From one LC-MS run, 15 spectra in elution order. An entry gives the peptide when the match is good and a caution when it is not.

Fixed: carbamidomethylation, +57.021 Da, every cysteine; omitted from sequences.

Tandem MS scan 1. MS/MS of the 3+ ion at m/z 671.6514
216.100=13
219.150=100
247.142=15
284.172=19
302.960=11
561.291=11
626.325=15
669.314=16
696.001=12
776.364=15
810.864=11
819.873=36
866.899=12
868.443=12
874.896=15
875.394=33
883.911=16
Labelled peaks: 219.150 is a2, 819.873 is y14^2, 875.394 is y15-NH3^2, 284.172 is y2, 883.911 is y15^2, 626.325 is y5, 247.142 is b2, 776.364 is y13^2, 874.896 is y15-H2O^2, 216.100 is internal QS, 868.443 is y7, 810.864 is y14-H2O^2
Best candidate: FVQSSQSDHEEINN[Deamidated]LHK 45% / FVQSSQSDHEEIN[Deamidated]NLHK 40%
The peaks do not settle the modification site.

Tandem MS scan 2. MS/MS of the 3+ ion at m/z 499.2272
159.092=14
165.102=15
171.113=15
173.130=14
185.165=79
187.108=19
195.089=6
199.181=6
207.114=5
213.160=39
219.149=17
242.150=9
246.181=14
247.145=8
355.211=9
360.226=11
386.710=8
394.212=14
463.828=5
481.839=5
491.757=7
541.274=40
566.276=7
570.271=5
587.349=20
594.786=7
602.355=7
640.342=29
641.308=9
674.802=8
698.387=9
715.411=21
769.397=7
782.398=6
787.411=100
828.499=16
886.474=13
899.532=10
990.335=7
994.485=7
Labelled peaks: 246.181 is y2, 674.802 is y11^2, 566.276 is y9^2, 594.786 is y10^2, 602.355 is y5, 994.485 is y8
Best candidate: FCGHDNYDQLVK 90%
Elemental formula: C65H94N18O21S; Bond coverage: 6 of 11; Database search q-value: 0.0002; Peptide ends: one end was not made by the enzyme

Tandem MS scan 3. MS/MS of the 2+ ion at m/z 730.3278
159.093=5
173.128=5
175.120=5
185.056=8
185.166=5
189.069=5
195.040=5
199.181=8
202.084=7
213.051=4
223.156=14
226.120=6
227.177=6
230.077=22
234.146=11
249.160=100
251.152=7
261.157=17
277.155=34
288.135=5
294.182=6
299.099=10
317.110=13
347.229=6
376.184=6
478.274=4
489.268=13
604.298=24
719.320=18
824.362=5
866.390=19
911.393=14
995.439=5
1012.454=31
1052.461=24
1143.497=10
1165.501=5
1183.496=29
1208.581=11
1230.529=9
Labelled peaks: 249.160 is a2, 277.155 is b2, 1183.496 is y10, 1052.461 is y9, 604.298 is y5, 230.077 is internal DN, 866.390 is y7, 719.320 is y6, 261.157 is y2, 489.268 is y4, 202.084 is internal DN-CO, 376.184 is y3, 189.069 is internal MG, 995.439 is y8
Best candidate: YIMGEFN[Deamidated]DLDNK 99%
Elemental formula: C64H94N14O23S; Bond coverage: 9 of 11; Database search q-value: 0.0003

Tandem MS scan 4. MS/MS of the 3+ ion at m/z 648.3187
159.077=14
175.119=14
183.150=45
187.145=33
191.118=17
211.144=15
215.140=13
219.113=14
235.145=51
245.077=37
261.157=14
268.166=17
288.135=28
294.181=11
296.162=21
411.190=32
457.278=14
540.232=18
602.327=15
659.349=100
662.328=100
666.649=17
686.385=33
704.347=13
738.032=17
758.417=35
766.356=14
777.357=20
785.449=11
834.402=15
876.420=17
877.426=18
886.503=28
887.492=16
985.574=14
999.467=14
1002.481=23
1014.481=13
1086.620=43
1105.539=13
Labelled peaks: 235.145 is a2, 261.157 is y2, 457.278 is y4, 1105.539 is y9
Best candidate: YVDVDFVHYYNAPVNK 60%

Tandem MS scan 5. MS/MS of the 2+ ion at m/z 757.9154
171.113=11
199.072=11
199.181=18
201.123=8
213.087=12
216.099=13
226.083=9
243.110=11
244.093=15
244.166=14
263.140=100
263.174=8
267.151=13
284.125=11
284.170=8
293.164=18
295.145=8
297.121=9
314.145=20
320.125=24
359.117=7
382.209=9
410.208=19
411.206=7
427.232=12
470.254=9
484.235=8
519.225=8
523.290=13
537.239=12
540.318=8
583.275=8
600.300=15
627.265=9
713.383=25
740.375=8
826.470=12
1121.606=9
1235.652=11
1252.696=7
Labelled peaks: 263.140 is y2, 314.145 is b3, 410.208 is b4-NH3, 523.290 is b5-NH3, 427.232 is b4, 243.110 is b2, 297.121 is b3-NH3, 226.083 is b2-NH3, 1121.606 is b10-H2O, 540.318 is b5, 1252.696 is b11
Best candidate: QNALIIEDNKIPF 90%
Elemental formula: C69H111N17O21; Bond coverage: 5 of 12; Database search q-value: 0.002; Peptide ends: one end was not made by the enzyme

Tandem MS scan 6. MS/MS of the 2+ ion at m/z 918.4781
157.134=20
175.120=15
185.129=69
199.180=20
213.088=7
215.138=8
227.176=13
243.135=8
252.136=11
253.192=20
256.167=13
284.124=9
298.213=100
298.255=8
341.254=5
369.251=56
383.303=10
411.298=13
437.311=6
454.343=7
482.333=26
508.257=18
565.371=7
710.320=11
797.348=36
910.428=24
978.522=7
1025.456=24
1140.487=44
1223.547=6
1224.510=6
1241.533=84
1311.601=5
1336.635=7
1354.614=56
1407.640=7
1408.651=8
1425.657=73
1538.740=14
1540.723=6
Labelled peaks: 298.213 is b3, 1241.533 is y11, 1425.657 is y13, 185.129 is b2, 1354.614 is y12, 369.251 is internal ALIA, 1140.487 is y10, 797.348 is y7, 482.333 is b5, 1025.456 is y9, 910.428 is y8, 157.134 is a2, 199.180 is internal LI-CO, 508.257 is y4, 175.120 is y1, 1538.740 is y14, 227.176 is internal LI, 411.298 is b4, 710.320 is y6, 383.303 is a4, 215.138 is internal LT, 1408.651 is y13-H2O M+1, 454.343 is a5, 1407.640 is y13-H2O, 1224.510 is y11-NH3
Best candidate: IALIALTDDISSDMTTR 99%
Elemental formula: C77H134N20O29S; Bond coverage: 12 of 16; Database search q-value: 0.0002; Peptide ends: one end was not made by the enzyme

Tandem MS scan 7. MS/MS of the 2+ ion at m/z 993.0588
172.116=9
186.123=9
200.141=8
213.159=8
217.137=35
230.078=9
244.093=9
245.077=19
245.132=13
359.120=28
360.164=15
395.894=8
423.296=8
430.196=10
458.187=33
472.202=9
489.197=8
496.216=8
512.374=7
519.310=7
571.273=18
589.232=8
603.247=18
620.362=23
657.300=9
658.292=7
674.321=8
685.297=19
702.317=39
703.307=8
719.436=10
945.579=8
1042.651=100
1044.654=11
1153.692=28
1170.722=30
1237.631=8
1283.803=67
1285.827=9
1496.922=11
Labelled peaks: 1042.651 is y10, 1283.803 is y12, 702.317 is b6, 217.137 is a2, 458.187 is internal DENV, 1170.722 is y11, 1153.692 is y11-NH3, 359.120 is internal DEN, 620.362 is y6, 245.077 is internal DE, 685.297 is b6-NH3, 603.247 is b5, 360.164 is b3, 245.132 is b2, 1496.922 is y14, 719.436 is y7, 244.093 is internal EN, 213.159 is internal VI, 945.579 is y9, 674.321 is a6, 423.296 is internal PLLV, 489.197 is b4, 519.310 is y5
Best candidate: MIDENVIQPLLVTSTAIK 99%
Elemental formula: C88H153N21O28S; Bond coverage: 11 of 17; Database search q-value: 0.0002; Peptide ends: one end was not made by the enzyme

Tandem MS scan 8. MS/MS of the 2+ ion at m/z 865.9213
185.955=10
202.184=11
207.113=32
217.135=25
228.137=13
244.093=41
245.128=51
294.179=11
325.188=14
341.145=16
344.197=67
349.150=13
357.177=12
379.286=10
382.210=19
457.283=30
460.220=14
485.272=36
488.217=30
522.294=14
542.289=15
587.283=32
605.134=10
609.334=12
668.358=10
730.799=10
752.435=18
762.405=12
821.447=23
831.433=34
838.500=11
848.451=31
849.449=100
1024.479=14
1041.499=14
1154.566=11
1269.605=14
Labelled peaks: 207.113 is a2, 522.294 is y4, 1024.479 is y8-NH3, 1041.499 is y8, 1269.605 is y10, 349.150 is b3, 1154.566 is y9, 294.179 is y2
Best candidate: SFNLDLQEFN[Deamidated]DLFK 85%
Elemental formula: C80H115N17O26; Bond coverage: 6 of 13

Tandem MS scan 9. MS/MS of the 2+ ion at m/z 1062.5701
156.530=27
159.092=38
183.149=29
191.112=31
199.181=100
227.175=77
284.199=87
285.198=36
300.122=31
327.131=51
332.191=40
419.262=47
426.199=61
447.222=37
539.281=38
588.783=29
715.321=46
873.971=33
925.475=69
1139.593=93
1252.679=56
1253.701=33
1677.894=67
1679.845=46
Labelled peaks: 199.181 is a2, 1139.593 is y10, 284.199 is b3, 227.175 is b2, 925.475 is y8, 1677.894 is b15, 426.199 is internal PNDV, 1252.679 is y11, 327.131 is internal PND, 332.191 is y3, 539.281 is internal PNDVI, 447.222 is y4
Best candidate: LIGYPNDVITILTTYN[Deamidated]GQK 90%
Elemental formula: C97H154N22O31; Bond coverage: 7 of 18; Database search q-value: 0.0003

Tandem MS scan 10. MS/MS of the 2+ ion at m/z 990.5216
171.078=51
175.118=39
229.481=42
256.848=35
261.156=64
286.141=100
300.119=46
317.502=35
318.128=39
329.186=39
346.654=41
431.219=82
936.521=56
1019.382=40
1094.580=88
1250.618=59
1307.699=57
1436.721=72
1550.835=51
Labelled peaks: 1094.580 is y10, 431.219 is b4, 1436.721 is y13, 261.156 is y2, 1307.699 is y12, 936.521 is y8, 171.078 is b2-H2O, 300.119 is b3-H2O, 318.128 is b3
Best candidate: TSEIIENVSATFSNLINK 90%
Elemental formula: C86H142N22O31; Bond coverage: 7 of 17; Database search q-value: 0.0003; Peptide ends: one end was not made by the enzyme

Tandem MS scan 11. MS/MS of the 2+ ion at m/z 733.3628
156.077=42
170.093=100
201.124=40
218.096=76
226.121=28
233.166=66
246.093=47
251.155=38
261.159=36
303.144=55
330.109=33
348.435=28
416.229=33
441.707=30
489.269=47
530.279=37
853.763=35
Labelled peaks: 218.096 is a2, 233.166 is internal FL-CO, 303.144 is y2, 246.093 is b2, 156.077 is y1, 201.124 is internal SL, 530.279 is y4, 261.159 is internal FL, 330.109 is b3-NH3, 416.229 is y3
Best candidate: NMTSLEFLNIFH 90%
Elemental formula: C67H100N16O19S; Bond coverage: 5 of 11; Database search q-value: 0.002; Peptide ends: one end was not made by the enzyme

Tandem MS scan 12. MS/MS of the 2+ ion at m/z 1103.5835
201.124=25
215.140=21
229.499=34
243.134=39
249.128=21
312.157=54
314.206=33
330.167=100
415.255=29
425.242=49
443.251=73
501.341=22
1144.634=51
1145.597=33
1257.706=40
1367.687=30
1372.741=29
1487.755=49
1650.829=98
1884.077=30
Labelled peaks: 330.167 is b3, 1650.829 is y15, 443.251 is b4, 312.157 is b3-H2O, 1144.634 is y11, 1487.755 is y14, 425.242 is b4-H2O, 1257.706 is y12, 243.134 is b2, 314.206 is internal SLI, 1372.741 is y13, 415.255 is a4, 201.124 is internal SL, 501.341 is y5, 215.140 is a2
Best candidate: IESLIYDDIEASQDIAAVLK 90%
Elemental formula: C98H160N22O35; Bond coverage: 9 of 19; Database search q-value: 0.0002; Peptide ends: one end was not made by the enzyme

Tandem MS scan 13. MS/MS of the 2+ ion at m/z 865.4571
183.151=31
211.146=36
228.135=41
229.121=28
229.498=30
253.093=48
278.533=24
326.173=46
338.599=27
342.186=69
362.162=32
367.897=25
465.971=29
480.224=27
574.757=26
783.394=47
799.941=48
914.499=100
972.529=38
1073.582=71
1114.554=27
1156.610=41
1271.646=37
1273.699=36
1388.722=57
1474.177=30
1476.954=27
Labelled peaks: 1073.582 is y9, 342.186 is b3, 1388.722 is y12, 799.941 is y14^2, 326.173 is internal PLD, 972.529 is y8, 1273.699 is y11, 1114.554 is b10
Best candidate: MPLDSLTNEIQDIIK 90%
Elemental formula: C75H128N18O26S; Bond coverage: 6 of 14; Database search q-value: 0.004; Peptide ends: one end was not made by the enzyme

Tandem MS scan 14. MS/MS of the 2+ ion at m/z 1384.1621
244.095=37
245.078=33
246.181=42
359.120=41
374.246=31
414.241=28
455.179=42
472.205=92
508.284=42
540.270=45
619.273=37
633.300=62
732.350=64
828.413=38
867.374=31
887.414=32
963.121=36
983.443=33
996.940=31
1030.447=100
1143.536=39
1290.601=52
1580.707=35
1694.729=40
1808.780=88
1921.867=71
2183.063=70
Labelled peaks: 1030.447 is y8, 472.205 is b4, 1808.780 is y15, 1921.867 is y16, 732.350 is b6, 1290.601 is y10, 246.181 is y2, 455.179 is b4-NH3, 508.284 is y4, 359.120 is internal NED, 1694.729 is y14, 1143.536 is y9, 828.413 is b7-NH3, 244.095 is internal NE, 245.078 is internal ED, 867.374 is y7, 374.246 is internal IFL
Best candidate: LNEDIFLLNDTSTFIYDEDFDVK picked at isotope +1 98%
Elemental formula: C126H184N26O44; Bond coverage: 11 of 22; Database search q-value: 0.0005

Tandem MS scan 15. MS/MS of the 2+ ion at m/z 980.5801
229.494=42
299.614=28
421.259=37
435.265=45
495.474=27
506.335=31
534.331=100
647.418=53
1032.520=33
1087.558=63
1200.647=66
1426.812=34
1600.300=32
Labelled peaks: 534.331 is b5, 1200.647 is y11, 1087.558 is y10, 647.418 is b6, 435.265 is b4, 1426.812 is y13, 506.335 is a5
Best candidate: Q[Ammonia-loss]IPLVLIIGDEIEQGIVK 35%

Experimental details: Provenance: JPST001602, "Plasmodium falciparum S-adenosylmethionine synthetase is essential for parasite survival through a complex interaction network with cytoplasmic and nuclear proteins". Experimental condition: organism: Plasmodium falciparum; strain: NF54; extract: streptavidin pull-down of biotinylated proteins; method: nanoLC-MS/MS Orbitrap Exploris 480 DDA positive mode. The peptides come from proteins digested with trypsin. Fragmentation method: HCD.